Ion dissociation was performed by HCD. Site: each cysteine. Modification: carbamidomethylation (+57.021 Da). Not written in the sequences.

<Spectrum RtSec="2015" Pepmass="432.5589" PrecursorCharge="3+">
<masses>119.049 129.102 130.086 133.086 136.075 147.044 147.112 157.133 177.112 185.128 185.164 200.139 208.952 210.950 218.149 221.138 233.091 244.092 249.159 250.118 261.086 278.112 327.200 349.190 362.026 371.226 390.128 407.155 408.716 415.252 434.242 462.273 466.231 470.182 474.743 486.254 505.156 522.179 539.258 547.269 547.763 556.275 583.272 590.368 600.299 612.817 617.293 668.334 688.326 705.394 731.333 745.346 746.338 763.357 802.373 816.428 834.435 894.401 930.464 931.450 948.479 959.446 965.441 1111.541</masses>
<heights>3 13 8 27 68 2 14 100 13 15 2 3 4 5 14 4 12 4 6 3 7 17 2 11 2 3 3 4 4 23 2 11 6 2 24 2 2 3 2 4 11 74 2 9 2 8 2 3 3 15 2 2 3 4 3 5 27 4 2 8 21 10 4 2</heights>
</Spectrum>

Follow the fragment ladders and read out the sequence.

The precursor appears at m/z 432.5589 with charge 3+; its neutral mass is 1294.655 Da.

y ions in order from the C-terminus, measured from water plus a proton (19.018):
y1 147.112: +128.094 = K
y2 218.149: +71.037 = A
y3 349.190: +131.041 = M
y4 462.273: +113.083 = L/I
y5 590.368: +128.095 = K
y6 705.394: +115.026 = D
y7 834.435: +129.041 = E
y8 948.479: +114.044 = N
y9 1111.541: +163.062 = Y
Mass difference, last y ion to MH+: 184.12 = a gap that fits A + L/I (order open)

Together the steps give <gap 184.12>YNEDKLMAK, with each open stretch written as its mass. Read L as L or I.

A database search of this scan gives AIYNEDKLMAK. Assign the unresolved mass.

AI accounts for the 184.12 gap (calc. 184.121).
The peptide's calculated mass is 1294.659 Da.

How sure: firm, 99%
Annotation: 129.102: y1-H2O, 130.086: y1-NH3, 136.075: imm. Y, 147.112: y1, 157.133: a2, 185.128: b2, 200.139: y2-H2O, 218.149: y2, 244.092: internal NE, 250.118: internal YN-CO, 278.112: internal YN, 349.190: y3, 407.155: internal YNE, 408.716: y7-H2O++, 462.273: y4, 466.231: y8-NH3++, 474.743: y8++, 486.254: internal EDKL, 522.179: internal YNED, 547.269: y9-H2O++, 547.763: y9-NH3++, 556.275: y9++, 590.368: y5, 612.817: y10++, 705.394: y6, 816.428: y7-H2O, 834.435: y7, 931.450: y8-NH3, 948.479: y8, 1111.541: y9